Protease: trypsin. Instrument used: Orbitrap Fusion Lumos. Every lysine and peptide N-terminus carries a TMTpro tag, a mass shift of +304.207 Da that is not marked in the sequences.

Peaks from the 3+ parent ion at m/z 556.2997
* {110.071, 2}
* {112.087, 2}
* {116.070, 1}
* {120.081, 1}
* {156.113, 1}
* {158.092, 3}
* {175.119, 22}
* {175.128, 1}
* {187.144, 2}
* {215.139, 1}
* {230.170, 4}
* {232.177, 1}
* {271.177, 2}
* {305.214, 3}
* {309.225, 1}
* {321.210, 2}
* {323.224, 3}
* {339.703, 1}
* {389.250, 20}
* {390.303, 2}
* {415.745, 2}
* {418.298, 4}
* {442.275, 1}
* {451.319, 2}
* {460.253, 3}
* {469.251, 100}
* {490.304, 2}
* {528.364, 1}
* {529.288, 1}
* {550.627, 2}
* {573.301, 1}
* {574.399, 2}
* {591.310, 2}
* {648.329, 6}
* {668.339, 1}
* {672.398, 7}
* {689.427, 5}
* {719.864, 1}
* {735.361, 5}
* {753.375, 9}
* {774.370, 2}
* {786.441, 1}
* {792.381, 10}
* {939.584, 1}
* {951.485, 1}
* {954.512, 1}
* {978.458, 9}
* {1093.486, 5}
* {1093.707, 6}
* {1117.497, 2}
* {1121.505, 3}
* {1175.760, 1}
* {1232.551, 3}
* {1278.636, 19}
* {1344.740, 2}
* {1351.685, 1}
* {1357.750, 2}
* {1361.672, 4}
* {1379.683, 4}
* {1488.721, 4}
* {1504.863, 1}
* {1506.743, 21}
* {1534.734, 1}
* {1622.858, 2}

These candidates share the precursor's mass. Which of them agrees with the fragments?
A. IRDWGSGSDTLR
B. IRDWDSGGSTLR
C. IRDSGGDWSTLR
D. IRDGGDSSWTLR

Answer: A (IRDWGSGSDTLR). In terms of matched b and y ions, the counts are 13 for A, 10 for B, 9 for C and 9 for D.

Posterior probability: 99%
Fragment ions: 175.12 [y1+]; 389.25 [y3+]; 1278.64 [b9+]; 792.38 [y8+]; 978.46 [y9+]; 672.40 [b3-NH3+]; 648.33 [y6+]; 689.43 [b3+]; 735.36 [y7+]; 1093.49 [y10+]; 1379.68 [b10+]; 418.30 [b1+]; 1361.67 [b10-H2O+]; 158.09 [y1-NH3+]; 305.21 [tag ion]; 1232.55 [y11-NH3+]; 550.63 [parent-NH3+++]; 271.18 [y2-NH3+]; 112.09 [immonium R-NH3]; 187.14 [int(TL-CO)]; 591.31 [y5+]; 574.40 [b2+]; 390.30 [a1+]; 774.37 [y8-H2O+]; 215.14 [int(TL)]; 1351.69 [a10+]; 573.30 [y5-H2O+]